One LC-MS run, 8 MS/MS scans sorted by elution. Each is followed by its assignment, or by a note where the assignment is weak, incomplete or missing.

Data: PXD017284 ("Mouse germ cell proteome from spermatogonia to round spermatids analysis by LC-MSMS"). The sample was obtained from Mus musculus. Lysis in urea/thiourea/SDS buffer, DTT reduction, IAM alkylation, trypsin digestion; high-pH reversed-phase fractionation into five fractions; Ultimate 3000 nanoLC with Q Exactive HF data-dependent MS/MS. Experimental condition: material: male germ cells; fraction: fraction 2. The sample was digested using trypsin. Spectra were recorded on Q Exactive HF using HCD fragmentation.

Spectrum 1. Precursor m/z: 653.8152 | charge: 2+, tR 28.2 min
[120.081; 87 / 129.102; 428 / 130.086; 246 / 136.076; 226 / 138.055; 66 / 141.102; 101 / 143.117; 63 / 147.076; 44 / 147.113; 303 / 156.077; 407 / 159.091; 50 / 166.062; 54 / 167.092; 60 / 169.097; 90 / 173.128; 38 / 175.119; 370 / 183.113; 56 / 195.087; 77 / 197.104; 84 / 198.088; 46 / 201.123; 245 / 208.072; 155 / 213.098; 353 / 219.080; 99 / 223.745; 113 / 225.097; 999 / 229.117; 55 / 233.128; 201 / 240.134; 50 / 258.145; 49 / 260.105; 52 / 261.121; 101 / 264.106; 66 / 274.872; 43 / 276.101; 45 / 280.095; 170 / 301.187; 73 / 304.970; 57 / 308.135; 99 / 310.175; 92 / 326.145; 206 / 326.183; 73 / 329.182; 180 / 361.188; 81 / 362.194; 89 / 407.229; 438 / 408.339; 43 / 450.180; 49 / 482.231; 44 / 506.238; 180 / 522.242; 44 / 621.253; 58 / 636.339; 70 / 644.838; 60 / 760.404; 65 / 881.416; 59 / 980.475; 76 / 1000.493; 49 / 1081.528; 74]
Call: SHTVFIDC[Carbamidomethyl]QAK as its M+1 isotope, 99%
Marked peaks: {"b2": 225.10, "y1-H2O": 129.10, "y1": 147.11, "y1-NH3": 130.09, "y2-NH3": 201.12, "b3": 326.15, "y3-NH3": 329.18, "y4": 506.24, "b3-H2O": 308.14, "Imm-F": 120.08, "a2": 197.10, "y8": 980.48, "y9": 1081.53, "y7": 881.42, "y8-NH3²⁺": 482.23}

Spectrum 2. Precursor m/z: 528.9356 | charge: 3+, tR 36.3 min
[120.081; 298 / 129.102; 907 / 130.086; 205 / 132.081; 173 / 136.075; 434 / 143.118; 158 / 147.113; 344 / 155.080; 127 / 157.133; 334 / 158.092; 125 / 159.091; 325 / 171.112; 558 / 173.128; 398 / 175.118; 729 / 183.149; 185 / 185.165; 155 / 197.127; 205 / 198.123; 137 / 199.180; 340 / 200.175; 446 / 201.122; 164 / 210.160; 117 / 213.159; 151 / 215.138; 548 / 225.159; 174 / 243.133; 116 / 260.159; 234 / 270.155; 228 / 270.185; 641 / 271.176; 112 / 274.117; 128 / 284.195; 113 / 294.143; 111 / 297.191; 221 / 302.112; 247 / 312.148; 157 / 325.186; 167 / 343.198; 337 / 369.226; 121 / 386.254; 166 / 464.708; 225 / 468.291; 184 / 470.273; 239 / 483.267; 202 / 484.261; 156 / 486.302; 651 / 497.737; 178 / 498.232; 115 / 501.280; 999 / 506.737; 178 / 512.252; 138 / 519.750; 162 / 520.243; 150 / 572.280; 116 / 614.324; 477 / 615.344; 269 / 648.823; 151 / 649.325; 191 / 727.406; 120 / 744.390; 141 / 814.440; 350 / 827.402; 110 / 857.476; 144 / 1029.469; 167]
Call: unknown

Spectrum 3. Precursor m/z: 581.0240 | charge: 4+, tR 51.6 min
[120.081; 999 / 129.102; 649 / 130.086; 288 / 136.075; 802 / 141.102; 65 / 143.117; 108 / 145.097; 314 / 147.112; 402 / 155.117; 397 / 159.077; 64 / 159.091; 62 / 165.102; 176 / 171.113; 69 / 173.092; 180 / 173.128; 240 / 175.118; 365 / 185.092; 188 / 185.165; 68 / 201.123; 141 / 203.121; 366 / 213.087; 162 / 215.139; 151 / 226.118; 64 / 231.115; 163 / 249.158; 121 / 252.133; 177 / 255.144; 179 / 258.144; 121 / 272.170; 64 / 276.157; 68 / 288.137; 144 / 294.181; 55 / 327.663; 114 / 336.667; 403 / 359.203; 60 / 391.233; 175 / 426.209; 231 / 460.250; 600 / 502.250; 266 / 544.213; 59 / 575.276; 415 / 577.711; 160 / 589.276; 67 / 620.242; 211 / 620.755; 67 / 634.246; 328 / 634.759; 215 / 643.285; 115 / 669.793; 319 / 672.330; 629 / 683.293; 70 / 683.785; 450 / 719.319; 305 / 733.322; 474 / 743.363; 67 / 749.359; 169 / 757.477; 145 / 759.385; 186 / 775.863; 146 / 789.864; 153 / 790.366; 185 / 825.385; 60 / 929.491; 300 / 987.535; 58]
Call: SGYQQAASEHGLVVIAPDTSPR + a calcium ion in place of two protons (+37.947 Da) (site open), 90%
Marked peaks: {"Imm-Y": 136.08, "y6": 672.33, "y4": 460.25, "b14²⁺": 733.32, "b13²⁺": 683.79, "y5": 575.28, "y6²⁺": 336.67, "y1": 175.12, "b12²⁺": 634.25, "b15²⁺ 13C": 790.37, "y2-NH3": 255.14, "b11²⁺": 577.71, "b15²⁺": 789.86, "y6-H2O²⁺": 327.66, "y7": 743.36, "y2": 272.17, "b16²⁺": 825.39, "y3": 359.20}

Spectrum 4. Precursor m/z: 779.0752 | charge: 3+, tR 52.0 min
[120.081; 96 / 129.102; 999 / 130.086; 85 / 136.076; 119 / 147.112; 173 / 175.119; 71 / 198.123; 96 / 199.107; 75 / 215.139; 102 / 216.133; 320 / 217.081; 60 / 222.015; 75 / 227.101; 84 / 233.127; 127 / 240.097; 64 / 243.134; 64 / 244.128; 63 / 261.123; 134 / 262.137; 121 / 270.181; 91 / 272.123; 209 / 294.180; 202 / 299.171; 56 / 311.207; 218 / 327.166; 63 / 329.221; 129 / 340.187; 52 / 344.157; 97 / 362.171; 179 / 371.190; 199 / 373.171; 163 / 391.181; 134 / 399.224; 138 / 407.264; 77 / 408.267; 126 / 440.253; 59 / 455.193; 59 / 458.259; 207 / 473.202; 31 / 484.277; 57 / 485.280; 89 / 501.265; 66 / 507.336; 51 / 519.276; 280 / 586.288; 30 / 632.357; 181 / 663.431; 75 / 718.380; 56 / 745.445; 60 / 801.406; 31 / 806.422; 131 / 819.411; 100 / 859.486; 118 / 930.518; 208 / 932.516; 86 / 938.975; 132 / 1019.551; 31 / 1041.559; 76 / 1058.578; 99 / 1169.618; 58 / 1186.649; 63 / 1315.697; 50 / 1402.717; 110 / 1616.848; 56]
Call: SKLEPYTLSEQQANLIKEDK as its M+1 isotope, 99%
Marked peaks: {"y1-H2O": 129.10, "b2": 216.13, "y4": 519.28, "b3-H2O": 311.21, "y8": 930.52, "b4": 458.26, "y5": 632.36, "int(PYT)": 362.17, "y1": 147.11, "y3-H2O": 373.17, "y3": 391.18, "int(PY)": 261.12, "y16²⁺": 938.98, "b3": 329.22, "int(PY-CO)": 233.13, "y2": 262.14, "Imm-Y": 136.08, "y7": 859.49, "y12": 1402.72, "int(TL)": 215.14, "b7": 819.41, "y9": 1058.58, "int(PYT-H2O)": 344.16, "b2-H2O": 198.12, "b8": 932.52, "y1-NH3": 130.09, "int(EP)": 227.10, "y9-NH3": 1041.56, "b2-NH3": 199.11, "y4-H2O": 501.27, "int(LE)": 243.13, "y10": 1186.65, "y2-H2O": 244.13, "y6": 745.45, "int(SE)": 217.08, "b4-H2O": 440.25, "y10-NH3": 1169.62, "b6": 718.38, "y14": 1616.85, "int(ANL)": 299.17, "int(LEP)": 340.19, "y11": 1315.70, "b7-H2O": 801.41, "b9": 1019.55}

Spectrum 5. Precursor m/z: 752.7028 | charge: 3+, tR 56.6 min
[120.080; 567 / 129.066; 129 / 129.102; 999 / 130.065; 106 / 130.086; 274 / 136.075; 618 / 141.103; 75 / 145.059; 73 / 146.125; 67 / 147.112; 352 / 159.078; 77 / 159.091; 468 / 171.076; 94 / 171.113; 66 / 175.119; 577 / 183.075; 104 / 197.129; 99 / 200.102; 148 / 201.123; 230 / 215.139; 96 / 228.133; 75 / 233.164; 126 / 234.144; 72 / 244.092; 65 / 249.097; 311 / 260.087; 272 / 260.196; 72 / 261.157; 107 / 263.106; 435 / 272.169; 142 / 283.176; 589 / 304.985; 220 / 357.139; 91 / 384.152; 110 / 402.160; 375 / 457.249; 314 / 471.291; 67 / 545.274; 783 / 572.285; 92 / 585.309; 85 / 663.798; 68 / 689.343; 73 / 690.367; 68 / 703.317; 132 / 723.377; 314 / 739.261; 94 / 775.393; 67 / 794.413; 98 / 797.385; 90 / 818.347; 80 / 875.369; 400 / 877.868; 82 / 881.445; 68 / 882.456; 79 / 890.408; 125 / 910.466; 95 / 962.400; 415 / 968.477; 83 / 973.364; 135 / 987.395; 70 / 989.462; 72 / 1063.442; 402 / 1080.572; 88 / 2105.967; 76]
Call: AQTQRPN[Deamidated]LIGLTSGDMDANPR, 95%
Marked peaks: {"y1": 175.12, "y9": 962.40, "y10": 1063.44, "y8": 875.37, "y4": 457.25, "int(SGD)": 260.09, "b2": 200.10, "y2": 272.17, "y6": 703.32, "b2-NH3": 183.08, "b8": 910.47, "y5": 572.29, "b7": 797.39, "b10": 1080.57, "b5": 585.31, "y7": 818.35}

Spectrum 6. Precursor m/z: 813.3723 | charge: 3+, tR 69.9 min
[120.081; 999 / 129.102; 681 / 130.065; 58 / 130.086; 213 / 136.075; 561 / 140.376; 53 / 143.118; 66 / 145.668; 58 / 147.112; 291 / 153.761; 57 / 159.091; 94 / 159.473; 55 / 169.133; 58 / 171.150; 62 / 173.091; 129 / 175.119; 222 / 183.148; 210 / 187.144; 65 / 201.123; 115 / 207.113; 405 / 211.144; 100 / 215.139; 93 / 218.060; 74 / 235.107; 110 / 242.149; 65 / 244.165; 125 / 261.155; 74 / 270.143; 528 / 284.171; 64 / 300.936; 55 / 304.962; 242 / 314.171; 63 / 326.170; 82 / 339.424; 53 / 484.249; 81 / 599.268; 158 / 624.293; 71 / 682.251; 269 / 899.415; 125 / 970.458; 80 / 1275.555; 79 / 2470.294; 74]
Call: SFPLHFDENSFFAGDKN[Deamidated]EAHK, 90%
Marked peaks: {"Imm-F": 120.08, "y1-H2O": 129.10, "a2": 207.11, "y1": 147.11, "y1-NH3": 130.09, "y8": 899.42, "b2": 235.11, "y4": 484.25, "y9": 970.46, "y11-NH3²⁺": 624.29, "y2": 284.17}

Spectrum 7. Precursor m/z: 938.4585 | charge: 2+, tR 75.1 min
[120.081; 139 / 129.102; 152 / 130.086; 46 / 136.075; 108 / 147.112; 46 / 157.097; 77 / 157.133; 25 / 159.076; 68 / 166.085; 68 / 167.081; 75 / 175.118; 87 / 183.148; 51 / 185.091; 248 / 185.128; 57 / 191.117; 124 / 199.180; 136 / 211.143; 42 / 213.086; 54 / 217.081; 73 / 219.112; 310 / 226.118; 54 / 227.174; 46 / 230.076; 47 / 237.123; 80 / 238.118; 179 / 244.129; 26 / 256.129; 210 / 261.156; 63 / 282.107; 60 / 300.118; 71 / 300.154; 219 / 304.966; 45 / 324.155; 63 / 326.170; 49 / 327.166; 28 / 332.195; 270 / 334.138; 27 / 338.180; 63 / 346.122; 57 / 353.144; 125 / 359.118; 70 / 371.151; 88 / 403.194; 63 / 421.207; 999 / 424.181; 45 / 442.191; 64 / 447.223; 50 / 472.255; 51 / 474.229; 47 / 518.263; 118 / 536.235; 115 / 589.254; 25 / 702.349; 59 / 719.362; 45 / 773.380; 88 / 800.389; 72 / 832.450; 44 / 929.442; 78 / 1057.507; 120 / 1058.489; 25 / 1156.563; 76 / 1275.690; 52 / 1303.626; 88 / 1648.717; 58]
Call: LISEEFVQEGYLEYR as its M+1 isotope, 99%
Marked peaks: {"Imm-F": 120.08, "a2": 199.18, "y8": 1057.51, "Imm-Y": 136.08, "y10": 1303.63, "y1": 175.12, "y7": 929.44, "y9": 1156.56, "y6": 800.39, "y2": 338.18, "y13": 1648.72, "b2": 227.17, "b6": 719.36, "b9-NH3": 1058.49}

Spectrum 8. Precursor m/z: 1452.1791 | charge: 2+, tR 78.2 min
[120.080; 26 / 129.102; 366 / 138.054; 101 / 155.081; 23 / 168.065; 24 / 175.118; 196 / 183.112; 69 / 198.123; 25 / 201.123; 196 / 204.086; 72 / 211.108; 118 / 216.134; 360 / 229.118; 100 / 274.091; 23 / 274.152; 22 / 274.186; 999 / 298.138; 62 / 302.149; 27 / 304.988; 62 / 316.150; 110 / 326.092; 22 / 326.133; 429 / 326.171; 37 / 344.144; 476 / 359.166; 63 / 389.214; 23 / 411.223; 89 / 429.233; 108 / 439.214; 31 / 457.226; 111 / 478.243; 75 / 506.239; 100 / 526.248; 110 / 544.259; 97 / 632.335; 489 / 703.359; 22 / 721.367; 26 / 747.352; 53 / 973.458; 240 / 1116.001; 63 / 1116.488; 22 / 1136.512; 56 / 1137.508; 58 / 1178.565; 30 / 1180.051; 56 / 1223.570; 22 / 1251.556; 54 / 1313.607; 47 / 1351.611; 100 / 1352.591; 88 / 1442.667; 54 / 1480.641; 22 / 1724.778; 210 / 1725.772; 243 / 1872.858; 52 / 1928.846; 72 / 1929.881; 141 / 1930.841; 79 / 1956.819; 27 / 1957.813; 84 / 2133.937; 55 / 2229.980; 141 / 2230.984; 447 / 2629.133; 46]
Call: EVDISKPGFGFPFETN[Deamidated]YPEDSGVDVR as its M+1 isotope, 90%
Marked peaks: {"y2": 274.19, "y6": 632.34, "b3": 344.14, "y20": 2230.98, "b3-H2O": 326.13, "int(SK)": 216.13, "y15": 1725.77, "y9": 973.46, "y1": 175.12, "a2": 201.12, "b17": 1929.88, "b2-H2O": 211.11, "b4": 457.23, "a3": 316.15, "b5-H2O": 526.25, "a4": 429.23, "b2": 229.12, "int(PGFGF)": 506.24, "b5": 544.26, "y12": 1352.59, "y20²⁺": 1116.00, "y10 13C": 1137.51, "y10": 1136.51, "y21²⁺": 1180.05, "y19": 2133.94, "p-H2O²⁺": 1442.67, "y11": 1251.56, "y7": 747.35, "b24": 2629.13, "b4-H2O": 439.21, "int(PGF)": 302.15, "Imm-F": 120.08, "int(SK-H2O)": 198.12, "y3": 389.21, "int(PG)": 155.08, "y22²⁺": 1223.57}